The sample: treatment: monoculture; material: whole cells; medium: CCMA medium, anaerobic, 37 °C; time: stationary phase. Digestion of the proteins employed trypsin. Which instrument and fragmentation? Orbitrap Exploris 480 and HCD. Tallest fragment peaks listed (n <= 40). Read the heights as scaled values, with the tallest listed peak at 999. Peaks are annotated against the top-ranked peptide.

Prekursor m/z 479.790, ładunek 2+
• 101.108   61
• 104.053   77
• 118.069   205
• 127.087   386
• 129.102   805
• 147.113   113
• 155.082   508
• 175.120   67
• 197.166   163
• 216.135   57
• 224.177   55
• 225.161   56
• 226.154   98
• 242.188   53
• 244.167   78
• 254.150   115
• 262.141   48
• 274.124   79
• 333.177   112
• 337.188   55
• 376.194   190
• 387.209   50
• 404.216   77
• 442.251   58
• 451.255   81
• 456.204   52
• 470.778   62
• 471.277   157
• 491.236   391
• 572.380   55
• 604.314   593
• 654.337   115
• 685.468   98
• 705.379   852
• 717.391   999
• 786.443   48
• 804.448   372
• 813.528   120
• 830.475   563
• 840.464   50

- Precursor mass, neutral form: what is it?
  957.565 Da, the result of (m/z minus 1.00728) times 2.

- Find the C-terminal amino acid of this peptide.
  Arginine, R.

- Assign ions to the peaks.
  101.108  a1
175.120  y1
224.177  b2-H2O
225.161  b2-NH3
242.188  b2
376.194  y3
470.778  precursor-H2O^2+
471.277  precursor-NH3^2+
604.314  y5
717.391  y6
830.475  y7

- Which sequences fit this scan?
  KLLIDSNR
Match confidence: firm

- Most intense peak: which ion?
  mz=717.391; ion=y6; description=the last 6 residues (LIDSNR), charge 1+

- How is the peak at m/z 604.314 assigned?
  mz=604.314; ion=y5; description=the last 5 residues (IDSNR), charge 1+

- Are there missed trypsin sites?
  1 (after K1).